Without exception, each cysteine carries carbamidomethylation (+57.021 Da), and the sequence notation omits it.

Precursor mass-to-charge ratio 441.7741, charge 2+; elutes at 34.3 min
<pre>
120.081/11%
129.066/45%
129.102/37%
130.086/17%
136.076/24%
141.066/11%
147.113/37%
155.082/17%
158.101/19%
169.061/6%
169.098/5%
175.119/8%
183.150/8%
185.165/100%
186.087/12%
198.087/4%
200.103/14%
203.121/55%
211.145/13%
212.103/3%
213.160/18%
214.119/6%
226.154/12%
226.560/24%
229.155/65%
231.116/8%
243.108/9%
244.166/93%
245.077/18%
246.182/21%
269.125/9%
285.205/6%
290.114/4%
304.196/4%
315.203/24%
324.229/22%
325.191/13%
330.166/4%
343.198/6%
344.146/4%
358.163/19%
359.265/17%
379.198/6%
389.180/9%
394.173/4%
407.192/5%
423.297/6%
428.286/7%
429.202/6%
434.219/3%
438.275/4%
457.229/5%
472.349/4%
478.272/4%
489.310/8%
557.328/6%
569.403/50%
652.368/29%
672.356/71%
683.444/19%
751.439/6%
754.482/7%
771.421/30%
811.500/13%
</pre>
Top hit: AGANPILVK 99%
Formula: C40H71N11O11 | Intensity explained: 34% | Source protein: Chaperonin GroEL (groL, A0ABX5QTC8) | Organism: Fervidobacterium changbaicum | Residues whose order the peaks leave open: none
Annotated peaks: [(147.113, "y1 +K"), (246.182, "y2 +V"), (359.265, "y3 +L"), (472.349, "y4 +I"), (569.403, "y5 +P"), (285.205, "y5++"), (683.444, "y6 +N"), (754.482, "y7 +A"), (811.500, "y8 +G"), (129.066, "b2 +AG"), (200.103, "b3 +A"), (129.102, "y1-H2O"), (130.086, "y1-NH3"), (229.155, "y2-NH3"), (394.173, "b5-NH3"), (243.108, "internal GAN"), (324.229, "internal PIL"), (423.297, "internal PILV")]

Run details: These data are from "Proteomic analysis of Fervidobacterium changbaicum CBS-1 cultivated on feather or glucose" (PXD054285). The sample material stems from Fervidobacterium changbaicum. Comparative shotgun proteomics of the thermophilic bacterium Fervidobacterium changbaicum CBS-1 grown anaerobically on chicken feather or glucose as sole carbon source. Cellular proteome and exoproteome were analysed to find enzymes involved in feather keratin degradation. Recorded for this sample: strain: CBS-1; genome: CP026721. Enzyme used for proteolysis: trypsin. Instrument = Orbitrap Exploris 480.